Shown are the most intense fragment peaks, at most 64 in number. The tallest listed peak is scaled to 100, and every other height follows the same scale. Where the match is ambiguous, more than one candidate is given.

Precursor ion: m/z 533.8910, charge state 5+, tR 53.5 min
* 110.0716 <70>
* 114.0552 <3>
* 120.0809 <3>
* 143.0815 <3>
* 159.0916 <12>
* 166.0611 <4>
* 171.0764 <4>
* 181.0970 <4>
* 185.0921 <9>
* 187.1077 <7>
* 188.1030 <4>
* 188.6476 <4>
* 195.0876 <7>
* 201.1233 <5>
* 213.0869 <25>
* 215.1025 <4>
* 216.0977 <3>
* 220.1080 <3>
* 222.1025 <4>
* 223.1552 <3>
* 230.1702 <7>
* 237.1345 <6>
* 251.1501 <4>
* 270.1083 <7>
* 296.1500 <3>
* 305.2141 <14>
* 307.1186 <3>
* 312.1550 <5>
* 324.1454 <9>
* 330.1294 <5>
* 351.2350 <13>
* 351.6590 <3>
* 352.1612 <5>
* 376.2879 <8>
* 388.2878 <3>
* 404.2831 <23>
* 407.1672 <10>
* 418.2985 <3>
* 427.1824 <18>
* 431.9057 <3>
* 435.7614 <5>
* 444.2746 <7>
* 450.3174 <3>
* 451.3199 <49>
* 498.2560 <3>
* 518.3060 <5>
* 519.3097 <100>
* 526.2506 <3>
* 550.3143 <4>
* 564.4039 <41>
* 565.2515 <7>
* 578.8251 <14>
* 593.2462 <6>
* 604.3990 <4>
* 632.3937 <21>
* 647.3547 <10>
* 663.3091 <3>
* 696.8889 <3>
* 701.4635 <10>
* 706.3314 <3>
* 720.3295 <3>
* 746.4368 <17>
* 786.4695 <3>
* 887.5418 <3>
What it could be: {"(+304.21)-VDINTPDVDVHGPDWHLK(+304.21)": "99%"}
Formula: C108[13C]14H187N27[15N]4O35
Precursor mass error: +1.1 ppm
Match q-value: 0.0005
Precursor neutral mass: 2664.419 Da
Order not fixed by the main ion series: T5-D9, P13-D14
Fragment annotation: 451.3199 y1+ | 564.4039 y2+ | 701.4635 y3+ | 351.2350 y3++ | 887.5418 y4+ | 444.2746 y4++ | 550.3143 y6++ | 578.8251 y7++ | 647.3547 y8++ | 431.9057 y8+++ | 696.8889 y9++ | 404.2831 b1+ | 519.3097 b2+ | 632.3937 b3+ | 746.4368 b4+ | 435.7614 y4-NH3++ | 376.2879 a1+ | 604.3990 a3+ | 185.0921 int. PD-CO | 187.1077 int. DV-CO | 188.1030 int. NT-CO | 195.0876 int. HG | 213.0869 int. PD | 215.1025 int. DV | 216.0977 int. NT | 223.1552 int. HL-CO | 237.1345 int. VH | 251.1501 int. HL | 270.1083 int. GPD | 296.1500 int. WH-CO | 312.1550 int. PDV | 324.1454 int. WH | 330.1294 int. DVD | 352.1612 int. DVH | 407.1672 int. HGPD | 427.1824 int. PDVD | 526.2506 int. PDVDV | 663.3091 int. PDVDVH | 110.0716 imm(H) | 159.0916 imm(W) | 305.2141 tag ion

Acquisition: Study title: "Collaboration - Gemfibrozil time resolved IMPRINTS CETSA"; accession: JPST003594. The biological source of the sample is Homo sapiens. Sample details: strain: PC3; fraction: 8. Cleavage enzyme: trypsin. MS instrument: Q Exactive | fragmentation: HCD.